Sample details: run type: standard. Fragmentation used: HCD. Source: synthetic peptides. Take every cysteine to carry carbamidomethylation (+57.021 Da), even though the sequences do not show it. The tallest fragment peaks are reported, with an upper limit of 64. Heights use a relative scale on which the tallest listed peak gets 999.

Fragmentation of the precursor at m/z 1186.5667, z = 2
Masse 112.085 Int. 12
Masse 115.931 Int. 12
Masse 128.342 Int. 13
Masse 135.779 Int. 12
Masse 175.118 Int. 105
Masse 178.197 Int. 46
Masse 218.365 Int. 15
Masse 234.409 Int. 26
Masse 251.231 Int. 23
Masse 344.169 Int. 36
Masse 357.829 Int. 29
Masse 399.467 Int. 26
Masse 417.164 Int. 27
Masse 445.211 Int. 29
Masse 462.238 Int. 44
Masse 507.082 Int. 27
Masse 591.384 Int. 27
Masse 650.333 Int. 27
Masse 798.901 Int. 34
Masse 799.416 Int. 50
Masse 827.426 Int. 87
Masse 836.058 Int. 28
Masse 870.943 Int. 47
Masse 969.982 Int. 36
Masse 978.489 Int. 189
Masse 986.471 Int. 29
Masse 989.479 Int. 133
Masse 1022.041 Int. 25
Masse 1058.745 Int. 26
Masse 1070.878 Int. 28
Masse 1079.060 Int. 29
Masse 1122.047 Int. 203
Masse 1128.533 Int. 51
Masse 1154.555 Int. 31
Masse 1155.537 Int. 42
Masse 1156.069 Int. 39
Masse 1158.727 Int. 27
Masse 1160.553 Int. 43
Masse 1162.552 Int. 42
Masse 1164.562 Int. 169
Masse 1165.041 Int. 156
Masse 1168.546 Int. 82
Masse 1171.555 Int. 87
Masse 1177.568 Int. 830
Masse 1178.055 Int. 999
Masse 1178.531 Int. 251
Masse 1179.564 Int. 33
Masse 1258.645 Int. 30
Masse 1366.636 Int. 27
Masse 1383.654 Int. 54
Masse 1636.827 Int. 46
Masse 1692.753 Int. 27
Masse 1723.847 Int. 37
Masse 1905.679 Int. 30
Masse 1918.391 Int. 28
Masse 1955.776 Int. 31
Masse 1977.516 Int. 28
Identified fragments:
175.118: y1
344.169: y2-NH3
417.164: b4
445.211: y3-NH3
462.238: y3
650.333: y5
798.901: y14^2+
827.426: y15^2+
870.943: y16^2+
969.982: y18-NH3^2+
978.489: y18^2+
989.479: y8
1122.047: y21^2+
1128.533: y9-NH3
1177.568: p-H2O^2+
1178.055: p-NH3^2+
1258.645: y10
1366.636: b14-NH3
1383.654: b14
1636.827: y15-NH3
1723.847: y16-NH3
Best candidate: ESAEQSSGPGPSLRPQNSTTWR
Conf.: good
Mods: none
Monoisotopic mass: 2371.1153 Da
Precursor mass error: +1.5 ppm
Share of listed intensity explained: 65%
Cleavages seen: 10 of 21
Observed mass: 2371.119 Da
Order taken from the database: S2-E4, Q5-S6, P9-S12, L13-R14, P15-N17, S18-T19, T20-W21